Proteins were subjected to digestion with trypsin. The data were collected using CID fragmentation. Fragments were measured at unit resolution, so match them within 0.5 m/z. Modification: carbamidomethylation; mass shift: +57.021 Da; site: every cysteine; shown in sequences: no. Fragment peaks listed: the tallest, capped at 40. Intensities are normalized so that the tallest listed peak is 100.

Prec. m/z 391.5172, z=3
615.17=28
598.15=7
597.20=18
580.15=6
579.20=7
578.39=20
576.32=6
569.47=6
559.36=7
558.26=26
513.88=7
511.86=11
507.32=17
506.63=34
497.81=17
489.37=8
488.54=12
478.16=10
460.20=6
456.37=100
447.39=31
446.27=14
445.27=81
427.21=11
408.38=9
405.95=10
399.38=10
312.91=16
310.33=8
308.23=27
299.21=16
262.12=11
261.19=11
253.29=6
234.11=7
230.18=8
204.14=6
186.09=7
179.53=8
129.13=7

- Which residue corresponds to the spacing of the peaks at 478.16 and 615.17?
  It works out to 137.01, which fits histidine (H) (residue mass 137.06).

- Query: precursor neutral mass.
  It is 1171.530 Da, since (m/z − 1.00728) × 3 gives that value.

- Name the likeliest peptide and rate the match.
  1. CTTDHISPGGK: near certain

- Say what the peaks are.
  y2 +GK (204.14) | y3 +G (261.19) | y4(2+) +P (179.53) | y5 +S (445.27) | y6 +I (558.26) | y8(2+) +DH (405.95) | y9(2+) +T (456.37) | y10(2+) +T (506.63) | b4 (478.16) | b5 +H (615.17) | b5(2+) (308.23) | b7(2+) +IS (408.38) | b10(2+) +PGG (513.88) | y1-H2O (129.13) | y2-H2O (186.09) | y5-H2O (427.21) | y9-H2O(2+) (447.39) | y10-H2O(2+) (497.81) | b4-H2O (460.20) | b5-H2O (597.20) | b7-H2O(2+) (399.38) | a2 (234.11) | y5 isotope (446.27) | y6 isotope (559.36) | b5-H2O isotope (598.15)

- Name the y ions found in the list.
  y2, y3, y4, y5, y6, y8, y9 and y10.

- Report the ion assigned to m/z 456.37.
  The peak at m/z 456.37 is assigned to y9(2+), which represents the last 9 residues (TDHISPGGK), charge 2+.

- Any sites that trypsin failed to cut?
  None.

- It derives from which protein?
  Aconitate hydratase A (AZI87_01405, A0A162GEI8, Bdellovibrio bacteriovorus), residues 566 to 576; it is shared, with other genes numbering 3.